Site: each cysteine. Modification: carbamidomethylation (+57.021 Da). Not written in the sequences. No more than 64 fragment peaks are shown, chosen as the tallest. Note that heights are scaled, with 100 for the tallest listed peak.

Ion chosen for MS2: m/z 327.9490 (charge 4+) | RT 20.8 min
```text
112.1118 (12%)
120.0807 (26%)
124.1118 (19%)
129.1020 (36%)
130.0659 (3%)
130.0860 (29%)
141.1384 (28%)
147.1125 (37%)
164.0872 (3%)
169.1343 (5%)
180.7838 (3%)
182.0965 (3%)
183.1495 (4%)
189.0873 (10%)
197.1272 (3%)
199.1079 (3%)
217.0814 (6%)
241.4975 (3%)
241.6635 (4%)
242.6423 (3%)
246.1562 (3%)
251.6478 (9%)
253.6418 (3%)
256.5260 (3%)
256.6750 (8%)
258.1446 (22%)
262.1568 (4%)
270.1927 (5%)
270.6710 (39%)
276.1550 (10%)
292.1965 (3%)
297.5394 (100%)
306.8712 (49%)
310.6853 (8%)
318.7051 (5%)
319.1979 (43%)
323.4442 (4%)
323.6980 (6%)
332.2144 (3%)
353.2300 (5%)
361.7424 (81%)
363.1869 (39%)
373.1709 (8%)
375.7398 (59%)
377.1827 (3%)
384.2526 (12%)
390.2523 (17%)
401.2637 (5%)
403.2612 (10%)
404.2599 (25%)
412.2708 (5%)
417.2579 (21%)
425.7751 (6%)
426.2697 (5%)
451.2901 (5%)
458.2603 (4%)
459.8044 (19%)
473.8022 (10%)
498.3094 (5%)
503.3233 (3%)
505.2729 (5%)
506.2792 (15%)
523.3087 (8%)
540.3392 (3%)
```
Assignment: RLNRPLT(-h2o)LSEK
How sure: 0.90
Molecular formula: C57H101N19O16
Monoisotopic mass: 1307.7674 Da
Mass error: -0.4 ppm
Intensity explained: 42%
Backbone bonds with an ion: 8 of 10
Precursor neutral mass: 1307.767 Da
Stretches of unproven order: R1-L2, N3-R4
Fragment matches:
- y1-H2O, 129.1020
- y2-NH3²⁺, 130.0659
- y1-NH3, 130.0860
- y1, 147.1125
- b4³⁺, 180.7838
- y3²⁺, 182.0965
- y2-H2O, 258.1446
- b4-NH3²⁺, 262.1568
- b2, 270.1927
- b4²⁺, 270.6710
- y2, 276.1550
- b5-NH3²⁺, 310.6853
- b5²⁺, 319.1979
- precursor-H2O⁴⁺, 323.4442
- precursor-H2O⁴⁺ M+1, 323.6980
- y3, 363.1869
- b6²⁺, 375.7398
- b7²⁺, 417.2579
- y4-H2O, 458.2603
- b8²⁺, 473.8022
- b4-NH3, 523.3087
- b4, 540.3392

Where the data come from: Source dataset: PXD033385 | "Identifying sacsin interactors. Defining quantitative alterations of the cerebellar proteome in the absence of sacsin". The study covers Homo sapiens and Mus musculus. The sample: strain: C57BL/6; material: cerebellum; genotype: wild type; extract: whole tissue lysate (8 M urea); method: Orbitrap Exploris 480. The proteins had been digested by trypsin. The fragmentation method was HCD.